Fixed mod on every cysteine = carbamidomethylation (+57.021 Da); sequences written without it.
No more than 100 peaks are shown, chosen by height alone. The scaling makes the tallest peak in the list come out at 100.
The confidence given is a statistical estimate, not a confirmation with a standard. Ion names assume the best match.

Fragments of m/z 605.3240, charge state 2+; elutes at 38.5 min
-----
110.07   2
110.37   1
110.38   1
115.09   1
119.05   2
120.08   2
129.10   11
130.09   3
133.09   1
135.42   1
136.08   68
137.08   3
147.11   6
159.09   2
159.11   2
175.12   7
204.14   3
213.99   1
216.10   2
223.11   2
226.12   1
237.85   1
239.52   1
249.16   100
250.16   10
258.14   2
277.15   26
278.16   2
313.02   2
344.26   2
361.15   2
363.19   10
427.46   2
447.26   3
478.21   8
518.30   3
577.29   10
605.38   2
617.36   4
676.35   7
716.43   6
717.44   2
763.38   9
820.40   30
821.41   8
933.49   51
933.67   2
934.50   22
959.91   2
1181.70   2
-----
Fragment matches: 147.11 y1, 363.19 y3, 478.21 y4, 577.29 y5, 676.35 y6, 763.38 y7, 820.40 y8, 933.49 y9, 277.15 b2, 447.26 b4, 129.10 y1-H2O, 130.09 y1-NH3, 258.14 y2-H2O, 249.16 a2, 136.08 imm. Y, 137.08 imm. Y isotope, 250.16 a2 isotope, 278.16 b2 isotope, 821.41 y8 isotope, 934.50 y9 isotope
Possible identities: {"YILGSVVDSEK": "secure, 99%"}
Mass error: +3.8 ppm; Intensity explained: 86%; Species: Homo sapiens; Observed mass: 1208.633 Da; Order not fixed by the main ion series: Y1-I2, S9-E10

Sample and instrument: The sample originates from Homo sapiens. Digestion: trypsin. Fragmentation type: HCD.